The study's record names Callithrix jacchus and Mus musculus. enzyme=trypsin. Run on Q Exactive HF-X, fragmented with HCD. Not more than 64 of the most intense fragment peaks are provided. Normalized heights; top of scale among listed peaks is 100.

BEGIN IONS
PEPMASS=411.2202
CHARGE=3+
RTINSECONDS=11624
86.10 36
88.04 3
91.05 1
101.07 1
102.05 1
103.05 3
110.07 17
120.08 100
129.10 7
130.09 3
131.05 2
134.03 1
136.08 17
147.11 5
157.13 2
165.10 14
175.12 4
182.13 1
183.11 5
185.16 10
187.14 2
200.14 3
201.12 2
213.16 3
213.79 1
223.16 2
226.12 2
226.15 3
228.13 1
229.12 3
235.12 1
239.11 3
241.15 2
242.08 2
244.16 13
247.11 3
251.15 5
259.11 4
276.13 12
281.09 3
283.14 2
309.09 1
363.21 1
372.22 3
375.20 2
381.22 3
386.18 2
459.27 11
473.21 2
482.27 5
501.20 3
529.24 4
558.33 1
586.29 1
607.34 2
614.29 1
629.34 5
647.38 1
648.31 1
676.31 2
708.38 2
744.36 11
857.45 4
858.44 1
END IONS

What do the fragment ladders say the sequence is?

The precursor is at m/z 411.2202, its charge is 3+, and its neutral mass is 1230.639 Da.

y fragments, read from the C-terminus, starting with one water and one proton (19.018):
y1 147.11: +128.09 = K
y2 244.16: +97.05 = P
y3 381.22: +137.06 = H
y4 482.27: +101.05 = T
y5 629.34: +147.07 = F
y6 744.36: +115.02 = D
y7 857.45: +113.09 = L/I
From the last y ion to the whole peptide (MH+): 374.20 = unidentified residues

From a start of one proton (1.007), the b ions read from the N-terminal end:
b2 276.13: +275.12 = perhaps F + Q, or K + M(+15.99) (order unknown)
b3 375.20: +99.07 = V

Partial sequence: <275.12>VLDFTHPK. L stands for leucine or isoleucine, which have the same mass.

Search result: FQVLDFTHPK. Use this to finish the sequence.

275.12 = FQ (calculated 275.127)
Peptide mass: 1230.640 Da (calculated).

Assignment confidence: 99%
Identified fragments: 147.11 -> y1 | 244.16 -> y2 | 381.22 -> y3 | 482.27 -> y4 | 629.34 -> y5 | 744.36 -> y6 | 857.45 -> y7 | 276.13 -> b2 | 375.20 -> b3 | 129.10 -> y1-H2O | 130.09 -> y1-NH3 | 226.15 -> y2-H2O | 363.21 -> y3-H2O | 259.11 -> b2-NH3 | 185.16 -> int(VL-CO) | 200.14 -> int(QV-CO) | 201.12 -> int(LD-CO) | 213.16 -> int(VL) | 228.13 -> int(QV) | 229.12 -> int(LD) | 235.12 -> int(HP) | 239.11 -> int(TH) | 386.18 -> int(FTH) | 501.20 -> int(DFTH) | 86.10 -> immonium L/I | 88.04 -> immonium D | 101.07 -> immonium Q | 110.07 -> immonium H | 120.08 -> immonium F